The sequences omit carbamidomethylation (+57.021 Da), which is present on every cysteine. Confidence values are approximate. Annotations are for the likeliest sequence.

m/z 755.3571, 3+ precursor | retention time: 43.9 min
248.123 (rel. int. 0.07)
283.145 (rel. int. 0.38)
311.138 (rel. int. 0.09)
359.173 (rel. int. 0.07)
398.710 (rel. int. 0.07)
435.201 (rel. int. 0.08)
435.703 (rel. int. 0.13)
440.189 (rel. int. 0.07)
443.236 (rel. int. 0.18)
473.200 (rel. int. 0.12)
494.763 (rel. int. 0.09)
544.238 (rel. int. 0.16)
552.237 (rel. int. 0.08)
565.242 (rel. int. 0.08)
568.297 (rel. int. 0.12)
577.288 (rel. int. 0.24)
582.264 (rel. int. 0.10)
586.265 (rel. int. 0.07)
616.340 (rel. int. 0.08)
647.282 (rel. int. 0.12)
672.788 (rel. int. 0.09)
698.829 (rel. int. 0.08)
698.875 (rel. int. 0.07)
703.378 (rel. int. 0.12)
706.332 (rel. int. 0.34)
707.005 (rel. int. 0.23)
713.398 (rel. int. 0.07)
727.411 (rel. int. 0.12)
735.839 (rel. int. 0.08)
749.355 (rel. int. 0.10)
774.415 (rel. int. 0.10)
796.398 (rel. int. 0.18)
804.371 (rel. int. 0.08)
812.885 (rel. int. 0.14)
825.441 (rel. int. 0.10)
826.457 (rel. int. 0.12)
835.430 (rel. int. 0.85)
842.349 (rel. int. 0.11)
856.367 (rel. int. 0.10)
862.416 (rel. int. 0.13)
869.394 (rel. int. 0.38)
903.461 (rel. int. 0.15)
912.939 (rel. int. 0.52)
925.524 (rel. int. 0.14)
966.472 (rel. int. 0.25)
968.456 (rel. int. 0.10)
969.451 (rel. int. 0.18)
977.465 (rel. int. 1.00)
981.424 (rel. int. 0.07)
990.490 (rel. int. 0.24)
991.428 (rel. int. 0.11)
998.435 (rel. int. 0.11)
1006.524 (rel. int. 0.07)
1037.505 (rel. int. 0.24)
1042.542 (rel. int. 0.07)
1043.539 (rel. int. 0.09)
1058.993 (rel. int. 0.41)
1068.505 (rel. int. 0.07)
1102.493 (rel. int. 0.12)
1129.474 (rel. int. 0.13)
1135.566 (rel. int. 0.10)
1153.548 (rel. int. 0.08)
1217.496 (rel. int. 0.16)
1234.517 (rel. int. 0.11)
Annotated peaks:
m/z 577.288: y4
m/z 706.332: y5 +E
m/z 869.394: y6 +Y
m/z 435.201: y6^2+
m/z 998.435: y7 +E
m/z 1129.474: y8 +M
m/z 565.242: y8^2+
m/z 812.885: y12^2+
m/z 862.416: y13^2+ +V
m/z 912.939: y14^2+ +T
m/z 977.465: y15^2+ +E
m/z 1058.993: y16^2+ +Y
m/z 311.138: b2 +FY
m/z 440.189: b3 +E
m/z 796.398: b6 +TVR
m/z 398.710: b6^2+
m/z 1006.524: b8 +PI
m/z 1135.566: b9 +E
m/z 568.297: b9^2+
m/z 981.424: b15^2+
m/z 804.371: y12-NH3^2+
m/z 968.456: y15-H2O^2+
m/z 494.763: b8-H2O^2+
m/z 283.145: a2
m/z 749.355: prec-H2O^3+
Call: FYETVRPIEMEYENCKR
Estimated probability: 99%
Precursor error: +4.1 ppm
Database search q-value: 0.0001

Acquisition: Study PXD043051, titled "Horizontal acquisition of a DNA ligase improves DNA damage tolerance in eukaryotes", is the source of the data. The sample under study is from Adineta vaga. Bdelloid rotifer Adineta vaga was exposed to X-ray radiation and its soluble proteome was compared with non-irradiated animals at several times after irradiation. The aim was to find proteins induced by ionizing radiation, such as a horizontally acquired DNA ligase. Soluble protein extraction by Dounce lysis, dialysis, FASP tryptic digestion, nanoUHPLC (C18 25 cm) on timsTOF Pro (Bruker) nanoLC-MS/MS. Conditions of this sample: material: whole animal soluble protein extract. The proteins had been digested by trypsin. Tandem mass spectra were obtained on timsTOF Pro.